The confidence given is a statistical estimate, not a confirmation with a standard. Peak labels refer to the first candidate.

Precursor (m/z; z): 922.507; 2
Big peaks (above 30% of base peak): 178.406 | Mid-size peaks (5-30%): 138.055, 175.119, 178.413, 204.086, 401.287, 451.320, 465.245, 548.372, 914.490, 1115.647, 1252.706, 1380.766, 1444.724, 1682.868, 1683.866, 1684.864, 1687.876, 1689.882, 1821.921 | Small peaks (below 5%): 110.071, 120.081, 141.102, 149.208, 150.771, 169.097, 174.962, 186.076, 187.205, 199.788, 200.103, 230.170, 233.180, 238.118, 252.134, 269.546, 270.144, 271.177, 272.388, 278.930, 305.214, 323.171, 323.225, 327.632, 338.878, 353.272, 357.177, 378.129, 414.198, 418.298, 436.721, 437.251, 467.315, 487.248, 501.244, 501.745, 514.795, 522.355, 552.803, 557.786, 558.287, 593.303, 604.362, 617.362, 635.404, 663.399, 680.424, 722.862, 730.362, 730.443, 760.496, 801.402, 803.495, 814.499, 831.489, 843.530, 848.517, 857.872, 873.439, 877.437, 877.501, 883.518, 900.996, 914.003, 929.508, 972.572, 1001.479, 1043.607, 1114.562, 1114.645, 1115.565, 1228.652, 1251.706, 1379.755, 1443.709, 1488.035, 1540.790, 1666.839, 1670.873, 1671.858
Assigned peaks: 110.071 -> H immonium; 175.119 -> y1; 271.177 -> y2-NH3; 305.214 -> intact tag; 401.287 -> y3; 437.251 -> a1; 465.245 -> b1; 501.244 -> b6^2+; 557.786 -> b7^2+; 558.287 -> b7^2+ iso1; 593.303 -> b2; 617.362 -> y5; 730.362 -> b3; 730.443 -> y6; 801.402 -> b4; 843.530 -> y7; 972.572 -> y8; 1001.479 -> b6; 1043.607 -> y9; 1114.562 -> b7; 1114.645 -> y10; 1251.706 -> y11; 1379.755 -> y12; 1443.709 -> b10
Putative peptide: [TMTpro]-C[Carbamidomethyl]QHAAEIITDLLR (prob. 99%)
Monoisotopic mass: 1842.9947 Da
Cleavages seen: 10 of 12
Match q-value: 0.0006
Organism: Homo sapiens
Order not shown by the fragments: T9-D10

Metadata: Sample from Homo sapiens. Conditions of this sample: strain: HCT116; material: cell lysate; extract: soluble fraction after 48-58 °C heat gradient; multiplexed treatments: water control, O-acetyl-ADP-ribose, ADP-ribose, nicotinamide, NAD, AMP (1 mM each). Protein cleavage by trypsin. Peptides were fragmented with HCD and the spectra were recorded on Orbitrap Fusion Lumos.